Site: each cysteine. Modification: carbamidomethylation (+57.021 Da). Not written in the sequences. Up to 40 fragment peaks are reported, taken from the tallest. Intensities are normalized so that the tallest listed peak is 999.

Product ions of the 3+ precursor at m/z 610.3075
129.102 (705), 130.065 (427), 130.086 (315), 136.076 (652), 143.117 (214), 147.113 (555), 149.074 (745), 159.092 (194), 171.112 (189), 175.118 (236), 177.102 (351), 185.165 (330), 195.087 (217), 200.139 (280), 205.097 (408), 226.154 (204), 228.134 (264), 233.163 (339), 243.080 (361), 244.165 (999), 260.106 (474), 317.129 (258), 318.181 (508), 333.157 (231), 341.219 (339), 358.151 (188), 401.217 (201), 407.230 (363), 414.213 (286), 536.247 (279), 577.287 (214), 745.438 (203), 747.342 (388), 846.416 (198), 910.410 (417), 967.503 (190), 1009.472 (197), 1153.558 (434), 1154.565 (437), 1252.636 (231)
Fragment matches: {"147.11": "y(1)+ +K", "244.17": "y(2)+ +P", "407.23": "y(3)+ +Y", "967.50": "y(7)+", "1153.56": "y(9)+ +GE", "1252.64": "y(10)+ +V", "260.11": "b(2)+ +MQ", "317.13": "b(3)+ +G", "1009.47": "b(9)+", "129.10": "y(1)-H2O+", "130.09": "y(1)-NH3+", "226.15": "y(2)-H2O+", "243.08": "b(2)-NH3+", "318.18": "int GFI", "333.16": "int QGF", "414.21": "int YHL", "136.08": "imm Y", "1154.57": "y(9)+ isotope"}
Candidates, best first:
  MQGFIVGEFYHLYPK, very strong, 99%
Elemental formula: C89H125N19O21S
Precursor mass error: -0.6 ppm
Explained intensity: 53%
Observed mass: 1827.901 Da
Order not fixed by the main ion series: M1-Q2, F4-I5, G7-E8, Y10-L12

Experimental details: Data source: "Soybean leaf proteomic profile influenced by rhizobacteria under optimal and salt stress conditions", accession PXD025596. Sample from Glycine max. Recorded for this sample: material: leaf; setting: growth chamber, vermiculite; time: 28 days after planting. Cleaved with trypsin. Data acquired on Q Exactive HF.